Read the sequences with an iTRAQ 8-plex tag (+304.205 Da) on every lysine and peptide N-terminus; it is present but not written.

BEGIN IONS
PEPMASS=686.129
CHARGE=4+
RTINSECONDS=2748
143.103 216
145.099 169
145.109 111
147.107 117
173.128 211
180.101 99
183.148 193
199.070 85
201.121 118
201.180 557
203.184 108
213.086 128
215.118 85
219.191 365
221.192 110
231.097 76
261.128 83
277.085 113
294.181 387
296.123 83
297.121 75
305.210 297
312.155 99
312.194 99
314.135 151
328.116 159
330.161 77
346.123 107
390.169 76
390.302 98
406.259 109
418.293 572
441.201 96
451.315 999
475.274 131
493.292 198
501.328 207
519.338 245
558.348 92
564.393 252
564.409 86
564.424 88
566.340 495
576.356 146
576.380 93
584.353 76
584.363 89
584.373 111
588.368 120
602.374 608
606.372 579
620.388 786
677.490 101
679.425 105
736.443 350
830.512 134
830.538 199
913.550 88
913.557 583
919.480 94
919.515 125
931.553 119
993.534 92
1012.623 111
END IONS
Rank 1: ITTPITVLDTELM[+15.9949]EQGLDK (confidence 99%)
Mods: oxidation on M13
Formula: C106[13C]14H205N27[15N]2O40S
Calculated monoisotopic mass: 2740.5030 Da
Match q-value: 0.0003
From protein: S-layer protein (TEU_07190, A0A097QUH3)
Protein positions: 507-525
Species: Thermococcus eurythermalis
Observed mass: 2740.487 Da
Assignments: int TV-CO (173.128) | int TV (201.121) | int TE-H2O (213.086) | int TE (231.097) | int M[+15.9949]E (277.085) | tag ion (305.210) | int LDT-H2O (312.155) | int LDT (330.161) | int DTE (346.123) | int ELM[+15.9949] (390.169) | a1 (390.302) | b1 (418.293) | y1 (451.315) | b2-H2O (501.328) | b2 (519.338) | y2 (566.340) | b3-H2O (602.374) | b3 (620.388) | y3 (679.425) | y4 (736.443) | b5 (830.512) | b6-H2O (913.557) | y6 (993.534) | b7-H2O (1012.623)

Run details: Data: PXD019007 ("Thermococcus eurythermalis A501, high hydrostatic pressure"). Sample species: Thermococcus eurythermalis. Cells lysed in urea/thiourea/CHAPS, reduced, alkylated, acetone precipitated, trypsin digested, 8-plex iTRAQ labelled, pooled, SCX fractionated into 20 fractions; nano-LC C18 35 min gradient, TripleTOF 5600 IDA. The sample: strain: A501; material: cells; medium: Thermococcales rich medium; genome: CP008887-CP008888. Protease: trypsin. Source instrument: TripleTOF 5600.